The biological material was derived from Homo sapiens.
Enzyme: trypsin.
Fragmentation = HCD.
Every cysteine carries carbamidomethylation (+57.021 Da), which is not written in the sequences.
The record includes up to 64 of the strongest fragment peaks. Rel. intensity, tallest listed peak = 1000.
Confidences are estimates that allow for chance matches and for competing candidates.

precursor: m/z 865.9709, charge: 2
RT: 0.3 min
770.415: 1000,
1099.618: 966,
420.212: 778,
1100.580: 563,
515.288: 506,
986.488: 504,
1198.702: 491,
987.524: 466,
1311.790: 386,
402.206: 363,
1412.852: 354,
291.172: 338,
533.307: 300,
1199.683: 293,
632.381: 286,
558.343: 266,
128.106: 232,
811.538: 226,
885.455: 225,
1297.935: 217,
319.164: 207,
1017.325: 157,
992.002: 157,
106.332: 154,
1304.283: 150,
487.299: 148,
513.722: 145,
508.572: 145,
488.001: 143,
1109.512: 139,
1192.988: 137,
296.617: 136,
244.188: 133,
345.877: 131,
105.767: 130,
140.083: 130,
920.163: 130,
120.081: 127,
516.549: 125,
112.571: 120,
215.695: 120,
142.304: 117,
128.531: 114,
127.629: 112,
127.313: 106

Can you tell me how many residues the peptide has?
It contains 15 residues.

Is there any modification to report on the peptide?
Yes. What should be reported: acetylation on the N-terminus.

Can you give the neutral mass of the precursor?
Mass (neutral) 1729.927 Da, computed as (m/z − 1.00728) × 2.

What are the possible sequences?
[Acetyl]-LYTLVLTDPDAPSRK [99%]

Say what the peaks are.
- a1, 128.11
- a2, 291.17
- b2, 319.16
- b3-H2O, 402.21
- b3, 420.21
- y4, 487.30
- b4-H2O, 515.29
- b4, 533.31
- y5, 558.34
- y7, 770.42
- y8, 885.46
- y9, 986.49

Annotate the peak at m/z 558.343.
That peak, m/z 558.343, is y5: the last 5 residues (APSRK), charge 1+.

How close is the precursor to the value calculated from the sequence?
Taking 865.9698 as the calculated m/z, the error equals +1.3 ppm.

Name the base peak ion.
At m/z 770.415 the ion is y7, which denotes the last 7 residues (PDAPSRK), charge 1+.